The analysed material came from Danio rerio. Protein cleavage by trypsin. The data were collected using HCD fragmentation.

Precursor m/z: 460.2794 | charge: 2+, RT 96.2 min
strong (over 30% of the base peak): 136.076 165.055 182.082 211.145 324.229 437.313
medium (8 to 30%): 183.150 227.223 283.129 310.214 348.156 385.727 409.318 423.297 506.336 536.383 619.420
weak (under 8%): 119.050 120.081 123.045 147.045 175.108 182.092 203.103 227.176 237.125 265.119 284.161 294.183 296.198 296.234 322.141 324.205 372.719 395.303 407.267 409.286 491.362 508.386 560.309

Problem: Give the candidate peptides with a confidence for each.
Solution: LPIIVTTY, probability 99%

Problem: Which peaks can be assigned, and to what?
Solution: imm Y = 136.08 | TT-CO internal = 175.11 | y_1+ = 182.08 | a_2+ = 183.15 | TT internal = 203.10 | b_2+ = 211.15 | II internal = 227.18 | y_2-H2O+ = 265.12 | y_2+ = 283.13 | a_3+ = 296.23 | b_3+ = 324.23 | a_4+ = 409.32 | PIIV internal = 423.30 | b_4+ = 437.31 | a_5+ = 508.39 | b_5+ = 536.38 | b_6-H2O+ = 619.42

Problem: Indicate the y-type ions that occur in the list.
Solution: y1 and y2.

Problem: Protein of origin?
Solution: Vitellogenin 1 (vtg1, Q1LWN2), residues 1265 to 1272 (not unique: other genes encoding it, 2).

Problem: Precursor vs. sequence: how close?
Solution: Taking 460.2786 as the calculated m/z, the error equals +1.8 ppm.